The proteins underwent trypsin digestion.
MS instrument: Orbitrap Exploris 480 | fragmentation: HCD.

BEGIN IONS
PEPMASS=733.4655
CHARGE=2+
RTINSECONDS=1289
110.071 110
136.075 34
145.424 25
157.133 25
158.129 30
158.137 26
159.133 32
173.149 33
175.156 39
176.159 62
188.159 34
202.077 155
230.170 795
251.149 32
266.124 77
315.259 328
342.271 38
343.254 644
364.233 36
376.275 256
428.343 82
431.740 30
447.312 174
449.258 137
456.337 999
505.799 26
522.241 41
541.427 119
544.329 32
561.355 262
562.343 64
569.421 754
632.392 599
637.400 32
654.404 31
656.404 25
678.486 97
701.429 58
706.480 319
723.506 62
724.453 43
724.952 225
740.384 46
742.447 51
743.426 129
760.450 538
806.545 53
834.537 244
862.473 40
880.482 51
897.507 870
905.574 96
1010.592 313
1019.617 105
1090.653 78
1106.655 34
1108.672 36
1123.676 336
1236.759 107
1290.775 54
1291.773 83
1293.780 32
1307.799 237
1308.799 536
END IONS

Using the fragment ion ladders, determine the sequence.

A precursor at m/z 733.4655 with charge 2+ means a neutral mass of 1464.916 Da.

Series: y; read from: C-terminus; start: water plus a proton (19.018):
y1 376.275: +357.257 = K(+229.16)
y2 447.312: +71.037 = A
y3 561.355: +114.043 = N
y4 632.392: +71.037 = A
y5 760.450: +128.058 = Q
y6 897.507: +137.057 = H
y7 1010.592: +113.085 = L/I
y8 1123.676: +113.084 = L/I
Gap from the last y ion to MH+: 342.25 = L/I with the terminal +229.16

Reading the b ions from the N-terminus, with a proton (1.007) as the start:
b1 343.254: +342.247 = L/I with the terminal +229.16
b2 456.337: +113.083 = L/I
b3 569.421: +113.084 = L/I
b4 706.480: +137.059 = H
b5 834.537: +128.057 = Q
b6 905.574: +71.037 = A
b7 1019.617: +114.043 = N
b8 1090.653: +71.036 = A
The gap from the last b ion to the whole peptide (MH+, less water) is 357.26, which corresponds to K(+229.16)

Spectrum assigned to (tmt)-ILIHQANAK(tmt) (calc. 1464.918 Da). Caveat: nothing in these steps tells L from I.

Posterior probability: 99%
Interpreted peaks: Imm-H (110.071); whole tag (230.170); int(IH) (251.149); int(HQ) (266.124); a1 (315.259); b1 (343.254); int(LIH) (364.233); y1 (376.275); a2 (428.343); y2 (447.312); y6^2+ (449.258); b2 (456.337); y7^2+ (505.799); a3 (541.427); y3-NH3 (544.329); y3 (561.355); y8^2+ (562.343); b3 (569.421); y4 (632.392); a4 (678.486); b4 (706.480); parent-H2O^2+ (724.453); parent-NH3^2+ (724.952); y5-NH3 (743.426); y5 (760.450); a5 (806.545); b5 (834.537); y6-NH3 (880.482); y6 (897.507); b6 (905.574); y7 (1010.592); b7 (1019.617); b8 (1090.653); y8-NH3 (1106.655); y8 (1123.676)